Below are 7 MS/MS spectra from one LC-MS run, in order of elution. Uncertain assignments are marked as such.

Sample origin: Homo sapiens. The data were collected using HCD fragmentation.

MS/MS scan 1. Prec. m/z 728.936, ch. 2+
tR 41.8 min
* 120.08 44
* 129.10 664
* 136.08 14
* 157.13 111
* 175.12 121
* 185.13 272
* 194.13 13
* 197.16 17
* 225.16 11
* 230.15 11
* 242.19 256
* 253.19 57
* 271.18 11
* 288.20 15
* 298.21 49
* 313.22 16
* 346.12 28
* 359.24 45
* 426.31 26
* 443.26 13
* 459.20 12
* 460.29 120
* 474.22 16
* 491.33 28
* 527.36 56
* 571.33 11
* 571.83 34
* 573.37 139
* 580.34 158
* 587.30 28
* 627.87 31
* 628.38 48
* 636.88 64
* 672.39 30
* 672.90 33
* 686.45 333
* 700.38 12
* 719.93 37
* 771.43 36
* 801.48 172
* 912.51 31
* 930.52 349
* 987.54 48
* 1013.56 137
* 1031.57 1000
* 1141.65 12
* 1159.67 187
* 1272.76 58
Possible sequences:
1. IALKTEDIITAIR: firm
Identified fragments:
* 120.08 44 ?
* 129.10 664 ?
* 136.08 14 ?
* 157.13 111 a2
* 175.12 121 y1
* 185.13 272 b2
* 194.13 13 ?
* 197.16 17 ?
* 225.16 11 ?
* 230.15 11 internal KT
* 242.19 256 internal LK
* 253.19 57 ?
* 271.18 11 y2-NH3
* 288.20 15 y2
* 298.21 49 b3
* 313.22 16 internal ALK
* 346.12 28 internal TED
* 359.24 45 y3
* 426.31 26 b4
* 443.26 13 y4-NH3
* 459.20 12 internal TEDI
* 460.29 120 y4
* 474.22 16 internal KTED
* 491.33 28 ?
* 527.36 56 b5
* 571.33 11 y10-H2O²⁺
* 571.83 34 ?
* 573.37 139 y5
* 580.34 158 y10²⁺
* 587.30 28 ?
* 627.87 31 y11-H2O²⁺
* 628.38 48 ?
* 636.88 64 y11²⁺
* 672.39 30 y12²⁺
* 672.90 33 y12²⁺ iso1
* 686.45 333 y6
* 700.38 12 ?
* 719.93 37 precursor-H2O²⁺
* 771.43 36 b7
* 801.48 172 y7
* 912.51 31 y8-H2O
* 930.52 349 y8
* 987.54 48 ?
* 1013.56 137 y9-H2O
* 1031.57 1000 y9
* 1141.65 12 y10-H2O
* 1159.67 187 y10
* 1272.76 58 y11

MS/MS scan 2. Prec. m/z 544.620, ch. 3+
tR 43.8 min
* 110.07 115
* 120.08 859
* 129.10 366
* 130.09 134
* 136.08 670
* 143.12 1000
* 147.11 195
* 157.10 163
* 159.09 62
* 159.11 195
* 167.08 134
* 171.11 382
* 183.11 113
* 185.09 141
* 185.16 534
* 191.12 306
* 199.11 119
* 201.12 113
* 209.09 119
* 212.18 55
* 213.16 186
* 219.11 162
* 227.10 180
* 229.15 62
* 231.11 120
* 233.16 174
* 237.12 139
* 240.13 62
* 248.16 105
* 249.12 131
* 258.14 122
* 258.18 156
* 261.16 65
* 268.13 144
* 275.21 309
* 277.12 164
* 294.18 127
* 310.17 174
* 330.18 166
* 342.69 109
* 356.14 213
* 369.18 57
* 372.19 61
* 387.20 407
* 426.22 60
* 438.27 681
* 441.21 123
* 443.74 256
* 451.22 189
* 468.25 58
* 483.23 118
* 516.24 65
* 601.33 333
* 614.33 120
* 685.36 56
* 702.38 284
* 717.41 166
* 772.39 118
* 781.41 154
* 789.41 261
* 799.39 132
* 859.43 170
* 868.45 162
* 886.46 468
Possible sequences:
1. GLEFLSVPSTYYKQ: tentative
Identified fragments:
* 110.07 115 ?
* 120.08 859 imm. F
* 129.10 366 ?
* 130.09 134 ?
* 136.08 670 imm. Y
* 143.12 1000 a2
* 147.11 195 ?
* 157.10 163 ?
* 159.09 62 ?
* 159.11 195 ?
* 167.08 134 ?
* 171.11 382 b2
* 183.11 113 ?
* 185.09 141 ?
* 185.16 534 ?
* 191.12 306 ?
* 199.11 119 ?
* 201.12 113 ?
* 209.09 119 ?
* 212.18 55 ?
* 213.16 186 ?
* 219.11 162 ?
* 227.10 180 ?
* 229.15 62 ?
* 231.11 120 ?
* 233.16 174 ?
* 237.12 139 ?
* 240.13 62 ?
* 248.16 105 ?
* 249.12 131 ?
* 258.14 122 y2-NH3
* 258.18 156 ?
* 261.16 65 ?
* 268.13 144 ?
* 275.21 309 ?
* 277.12 164 ?
* 294.18 127 ?
* 310.17 174 ?
* 330.18 166 ?
* 342.69 109 ?
* 356.14 213 ?
* 369.18 57 ?
* 372.19 61 ?
* 387.20 407 ?
* 426.22 60 ?
* 438.27 681 ?
* 441.21 123 ?
* 443.74 256 ?
* 451.22 189 ?
* 468.25 58 ?
* 483.23 118 ?
* 516.24 65 ?
* 601.33 333 ?
* 614.33 120 ?
* 685.36 56 ?
* 702.38 284 ?
* 717.41 166 ?
* 772.39 118 ?
* 781.41 154 ?
* 789.41 261 ?
* 799.39 132 ?
* 859.43 170 ?
* 868.45 162 ?
* 886.46 468 ?

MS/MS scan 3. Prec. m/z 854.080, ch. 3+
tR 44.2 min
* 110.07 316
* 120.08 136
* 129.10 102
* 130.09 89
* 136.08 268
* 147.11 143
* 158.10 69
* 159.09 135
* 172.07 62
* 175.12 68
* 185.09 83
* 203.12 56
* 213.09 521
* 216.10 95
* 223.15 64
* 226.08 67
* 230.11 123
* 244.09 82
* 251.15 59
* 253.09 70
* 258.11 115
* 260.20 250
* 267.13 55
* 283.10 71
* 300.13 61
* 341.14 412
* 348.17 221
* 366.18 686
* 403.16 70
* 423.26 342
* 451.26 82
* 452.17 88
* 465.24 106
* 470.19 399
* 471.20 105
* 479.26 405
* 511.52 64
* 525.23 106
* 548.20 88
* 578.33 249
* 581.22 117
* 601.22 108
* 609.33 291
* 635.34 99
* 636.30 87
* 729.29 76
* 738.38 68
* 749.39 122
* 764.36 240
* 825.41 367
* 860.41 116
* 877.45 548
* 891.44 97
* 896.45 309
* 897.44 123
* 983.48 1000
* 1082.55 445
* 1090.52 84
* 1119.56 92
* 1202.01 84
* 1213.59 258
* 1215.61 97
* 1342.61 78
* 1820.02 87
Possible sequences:
1. IDHIVGNQPDQEMVSASEWYLK at M+1: good
Identified fragments:
* 110.07 316 imm. H
* 120.08 136 ?
* 129.10 102 y1-H2O
* 130.09 89 y1-NH3
* 136.08 268 imm. Y
* 147.11 143 y1
* 158.10 69 ?
* 159.09 135 imm. W
* 172.07 62 internal GN
* 175.12 68 ?
* 185.09 83 internal PD-CO
* 203.12 56 ?
* 213.09 521 internal PD
* 216.10 95 internal DQ-CO
* 223.15 64 internal HI-CO
* 226.08 67 ?
* 230.11 123 internal QE-CO
* 244.09 82 internal DQ
* 251.15 59 internal HI
* 253.09 70 internal DH
* 258.11 115 internal QE
* 260.20 250 y2
* 267.13 55 ?
* 283.10 71 ?
* 300.13 61 ?
* 341.14 412 internal QPD
* 348.17 221 b3-H2O
* 366.18 686 b3
* 403.16 70 internal SEW
* 423.26 342 y3
* 451.26 82 a4
* 452.17 88 ?
* 465.24 106 internal DHIV
* 470.19 399 internal PDQE
* 471.20 105 ?
* 479.26 405 b4
* 511.52 64 ?
* 525.23 106 ?
* 548.20 88 ?
* 578.33 249 b5
* 581.22 117 ?
* 601.22 108 internal PDQEM
* 609.33 291 y4
* 635.34 99 b6
* 636.30 87 ?
* 729.29 76 ?
* 738.38 68 y5
* 749.39 122 b7
* 764.36 240 ?
* 825.41 367 y6
* 860.41 116 b8-NH3
* 877.45 548 b8
* 891.44 97 ?
* 896.45 309 y7
* 897.44 123 ?
* 983.48 1000 y8
* 1082.55 445 y9
* 1090.52 84 ?
* 1119.56 92 ?
* 1202.01 84 ?
* 1213.59 258 y10
* 1215.61 97 ?
* 1342.61 78 y11
* 1820.02 87 ?

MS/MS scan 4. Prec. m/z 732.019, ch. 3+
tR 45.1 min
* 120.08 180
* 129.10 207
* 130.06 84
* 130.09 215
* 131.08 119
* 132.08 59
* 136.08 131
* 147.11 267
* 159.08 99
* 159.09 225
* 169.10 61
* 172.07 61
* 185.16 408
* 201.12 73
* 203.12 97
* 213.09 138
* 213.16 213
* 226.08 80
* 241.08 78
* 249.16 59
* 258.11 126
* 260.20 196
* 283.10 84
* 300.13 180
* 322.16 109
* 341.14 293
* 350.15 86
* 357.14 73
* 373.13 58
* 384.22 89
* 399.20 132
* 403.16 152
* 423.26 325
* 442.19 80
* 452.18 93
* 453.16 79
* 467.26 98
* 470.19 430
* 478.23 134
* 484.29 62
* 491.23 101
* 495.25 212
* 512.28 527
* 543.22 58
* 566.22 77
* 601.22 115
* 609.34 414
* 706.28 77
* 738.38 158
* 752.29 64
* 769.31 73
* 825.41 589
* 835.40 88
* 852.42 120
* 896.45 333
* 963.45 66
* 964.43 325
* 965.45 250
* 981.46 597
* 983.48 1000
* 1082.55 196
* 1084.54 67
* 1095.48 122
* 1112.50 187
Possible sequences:
1. IVGNQPDQEMVSASEWYLK: firm
Identified fragments:
* 120.08 180 ?
* 129.10 207 y1-H2O
* 130.06 84 ?
* 130.09 215 y1-NH3
* 131.08 119 internal SA-CO
* 132.08 59 ?
* 136.08 131 imm. Y
* 147.11 267 y1
* 159.08 99 internal SA
* 159.09 225 imm. W
* 169.10 61 ?
* 172.07 61 internal GN
* 185.16 408 a2
* 201.12 73 ?
* 203.12 97 ?
* 213.09 138 internal PD
* 213.16 213 b2
* 226.08 80 ?
* 241.08 78 ?
* 249.16 59 ?
* 258.11 126 internal QE
* 260.20 196 y2
* 283.10 84 ?
* 300.13 180 internal GNQ
* 322.16 109 internal WY-CO
* 341.14 293 internal QPD
* 350.15 86 internal WY
* 357.14 73 ?
* 373.13 58 internal DQE
* 384.22 89 b4
* 399.20 132 internal VGNQ
* 403.16 152 internal SEW
* 423.26 325 y3
* 442.19 80 ?
* 452.18 93 ?
* 453.16 79 ?
* 467.26 98 ?
* 470.19 430 internal PDQE
* 478.23 134 ?
* 484.29 62 a5
* 491.23 101 ?
* 495.25 212 b5-NH3
* 512.28 527 b5
* 543.22 58 ?
* 566.22 77 internal SEWY
* 601.22 115 internal PDQEM
* 609.34 414 b6
* 706.28 77 ?
* 738.38 158 y5
* 752.29 64 ?
* 769.31 73 ?
* 825.41 589 y6
* 835.40 88 ?
* 852.42 120 b8
* 896.45 333 y7
* 963.45 66 b9-H2O
* 964.43 325 b9-NH3
* 965.45 250 ?
* 981.46 597 b9
* 983.48 1000 y8
* 1082.55 196 y9
* 1084.54 67 ?
* 1095.48 122 b10-NH3
* 1112.50 187 b10

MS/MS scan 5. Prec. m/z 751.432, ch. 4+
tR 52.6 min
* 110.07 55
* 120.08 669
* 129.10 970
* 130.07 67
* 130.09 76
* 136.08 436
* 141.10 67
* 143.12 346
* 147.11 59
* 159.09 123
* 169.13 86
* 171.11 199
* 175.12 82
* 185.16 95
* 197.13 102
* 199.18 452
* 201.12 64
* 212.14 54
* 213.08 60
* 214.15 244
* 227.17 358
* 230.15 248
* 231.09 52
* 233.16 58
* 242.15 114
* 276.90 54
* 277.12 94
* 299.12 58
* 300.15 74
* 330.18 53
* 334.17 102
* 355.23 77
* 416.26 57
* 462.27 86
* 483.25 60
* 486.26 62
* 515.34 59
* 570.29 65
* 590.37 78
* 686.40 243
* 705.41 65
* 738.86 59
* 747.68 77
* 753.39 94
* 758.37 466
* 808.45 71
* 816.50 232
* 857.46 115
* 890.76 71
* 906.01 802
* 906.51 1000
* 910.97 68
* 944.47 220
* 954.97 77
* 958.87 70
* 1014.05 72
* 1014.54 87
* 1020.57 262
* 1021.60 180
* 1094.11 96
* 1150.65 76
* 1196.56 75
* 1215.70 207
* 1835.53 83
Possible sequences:
1. KGYLLQIFTKPVQDRPTLFLEVIQR: good
Identified fragments:
* 110.07 55 ?
* 120.08 669 imm. F
* 129.10 970 ?
* 130.07 67 ?
* 130.09 76 ?
* 136.08 436 imm. Y
* 141.10 67 ?
* 143.12 346 ?
* 147.11 59 ?
* 159.09 123 ?
* 169.13 86 ?
* 171.11 199 ?
* 175.12 82 y1
* 185.16 95 ?
* 197.13 102 ?
* 199.18 452 ?
* 201.12 64 ?
* 212.14 54 ?
* 213.08 60 ?
* 214.15 244 ?
* 227.17 358 ?
* 230.15 248 ?
* 231.09 52 ?
* 233.16 58 ?
* 242.15 114 ?
* 276.90 54 ?
* 277.12 94 ?
* 299.12 58 ?
* 300.15 74 ?
* 330.18 53 ?
* 334.17 102 internal GYL
* 355.23 77 internal LLQ
* 416.26 57 y3
* 462.27 86 b4
* 483.25 60 ?
* 486.26 62 ?
* 515.34 59 y4
* 570.29 65 ?
* 590.37 78 ?
* 686.40 243 y11²⁺
* 705.41 65 ?
* 738.86 59 ?
* 747.68 77 ?
* 753.39 94 ?
* 758.37 466 ?
* 808.45 71 ?
* 816.50 232 b7
* 857.46 115 ?
* 890.76 71 ?
* 906.01 802 y15²⁺
* 906.51 1000 y15²⁺ iso1
* 910.97 68 ?
* 944.47 220 ?
* 954.97 77 ?
* 958.87 70 y24³⁺
* 1014.05 72 ?
* 1014.54 87 ?
* 1020.57 262 y17²⁺
* 1021.60 180 ?
* 1094.11 96 y18²⁺
* 1150.65 76 y19²⁺
* 1196.56 75 ?
* 1215.70 207 y10
* 1835.53 83 ?

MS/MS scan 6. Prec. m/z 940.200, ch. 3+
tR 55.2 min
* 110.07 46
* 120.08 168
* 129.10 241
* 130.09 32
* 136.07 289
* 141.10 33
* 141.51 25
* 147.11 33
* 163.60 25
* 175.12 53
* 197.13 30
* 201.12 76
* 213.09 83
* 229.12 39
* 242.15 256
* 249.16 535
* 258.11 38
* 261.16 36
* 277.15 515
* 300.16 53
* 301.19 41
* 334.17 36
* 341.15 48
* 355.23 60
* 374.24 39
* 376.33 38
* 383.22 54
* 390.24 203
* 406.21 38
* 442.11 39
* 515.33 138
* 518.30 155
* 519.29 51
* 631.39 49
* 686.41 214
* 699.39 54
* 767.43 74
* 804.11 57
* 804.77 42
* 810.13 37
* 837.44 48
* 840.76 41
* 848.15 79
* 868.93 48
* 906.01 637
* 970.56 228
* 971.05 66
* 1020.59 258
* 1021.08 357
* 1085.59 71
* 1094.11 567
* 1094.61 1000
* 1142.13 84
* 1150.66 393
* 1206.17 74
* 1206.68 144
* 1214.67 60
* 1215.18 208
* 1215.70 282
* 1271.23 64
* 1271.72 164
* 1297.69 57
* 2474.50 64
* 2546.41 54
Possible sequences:
1. YLLQIFTKPVQDRPTLFLEVIQR at M+1: good
Identified fragments:
* 110.07 46 ?
* 120.08 168 imm. F
* 129.10 241 ?
* 130.09 32 ?
* 136.07 289 imm. Y
* 141.10 33 ?
* 141.51 25 ?
* 147.11 33 ?
* 163.60 25 ?
* 175.12 53 y1
* 197.13 30 internal PV
* 201.12 76 internal EV-CO
* 213.09 83 ?
* 229.12 39 internal EV
* 242.15 256 internal LQ
* 249.16 535 a2
* 258.11 38 ?
* 261.16 36 internal IF
* 277.15 515 b2
* 300.16 53 ?
* 301.19 41 ?
* 334.17 36 ?
* 341.15 48 ?
* 355.23 60 internal LLQ
* 374.24 39 internal LFL
* 376.33 38 ?
* 383.22 54 ?
* 390.24 203 b3
* 406.21 38 ?
* 442.11 39 ?
* 515.33 138 y4
* 518.30 155 b4
* 519.29 51 ?
* 631.39 49 ?
* 686.41 214 y11²⁺
* 699.39 54 ?
* 767.43 74 ?
* 804.11 57 ?
* 804.77 42 ?
* 810.13 37 y20³⁺
* 837.44 48 ?
* 840.76 41 ?
* 848.15 79 ?
* 868.93 48 ?
* 906.01 637 y15²⁺
* 970.56 228 ?
* 971.05 66 ?
* 1020.59 258 y17²⁺
* 1021.08 357 y17²⁺ iso1
* 1085.59 71 y18-NH3²⁺
* 1094.11 567 y18²⁺
* 1094.61 1000 y18²⁺ iso1
* 1142.13 84 y19-NH3²⁺
* 1150.66 393 y19²⁺
* 1206.17 74 y20-NH3²⁺
* 1206.68 144 y20-NH3²⁺ iso1
* 1214.67 60 ?
* 1215.18 208 ?
* 1215.70 282 y10
* 1271.23 64 y21²⁺
* 1271.72 164 ?
* 1297.69 57 ?
* 2474.50 64 ?
* 2546.41 54 ?

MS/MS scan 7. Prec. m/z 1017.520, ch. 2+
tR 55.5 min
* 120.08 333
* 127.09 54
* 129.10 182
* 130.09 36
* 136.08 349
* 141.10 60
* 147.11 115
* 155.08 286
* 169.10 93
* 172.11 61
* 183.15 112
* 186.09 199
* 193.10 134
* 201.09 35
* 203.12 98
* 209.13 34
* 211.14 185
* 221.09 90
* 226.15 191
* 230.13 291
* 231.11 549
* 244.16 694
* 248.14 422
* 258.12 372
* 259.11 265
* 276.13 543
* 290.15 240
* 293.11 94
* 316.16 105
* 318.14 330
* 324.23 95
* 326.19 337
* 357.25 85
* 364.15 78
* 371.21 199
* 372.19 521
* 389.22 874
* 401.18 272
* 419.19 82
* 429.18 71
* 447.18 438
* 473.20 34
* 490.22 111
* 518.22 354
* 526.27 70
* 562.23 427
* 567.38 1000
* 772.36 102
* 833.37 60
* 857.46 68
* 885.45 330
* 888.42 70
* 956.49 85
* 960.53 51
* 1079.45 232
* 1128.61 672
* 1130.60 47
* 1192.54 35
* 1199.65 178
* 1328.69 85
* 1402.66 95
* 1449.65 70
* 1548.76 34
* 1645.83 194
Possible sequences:
1. QFLPGYEAPAFMDPLLPK: firm
Identified fragments:
* 120.08 333 imm. F
* 127.09 54 internal PG-CO
* 129.10 182 y1-H2O
* 130.09 36 y1-NH3
* 136.08 349 imm. Y
* 141.10 60 internal AP-CO
* 147.11 115 y1
* 155.08 286 internal PG
* 169.10 93 internal AP
* 172.11 61 ?
* 183.15 112 internal LP-CO
* 186.09 199 ?
* 193.10 134 internal GY-CO
* 201.09 35 internal EA
* 203.12 98 ?
* 209.13 34 ?
* 211.14 185 internal LP
* 221.09 90 internal GY
* 226.15 191 y2-H2O
* 230.13 291 ?
* 231.11 549 ?
* 244.16 694 y2
* 248.14 422 a2
* 258.12 372 b2-H2O
* 259.11 265 b2-NH3
* 276.13 543 b2
* 290.15 240 ?
* 293.11 94 internal YE
* 316.16 105 internal PAF
* 318.14 330 internal PGY
* 324.23 95 internal PLL
* 326.19 337 ?
* 357.25 85 y3
* 364.15 78 internal YEA
* 371.21 199 b3-H2O
* 372.19 521 b3-NH3
* 389.22 874 b3
* 401.18 272 ?
* 419.19 82 ?
* 429.18 71 ?
* 447.18 438 internal PGYE
* 473.20 34 ?
* 490.22 111 ?
* 518.22 354 internal PGYEA
* 526.27 70 b5-NH3
* 562.23 427 internal PAFMD
* 567.38 1000 y5
* 772.36 102 ?
* 833.37 60 ?
* 857.46 68 ?
* 885.45 330 ?
* 888.42 70 b8-H2O
* 956.49 85 ?
* 960.53 51 ?
* 1079.45 232 ?
* 1128.61 672 y10
* 1130.60 47 ?
* 1192.54 35 ?
* 1199.65 178 y11
* 1328.69 85 y12
* 1402.66 95 ?
* 1449.65 70 b13-H2O
* 1548.76 34 y14
* 1645.83 194 y15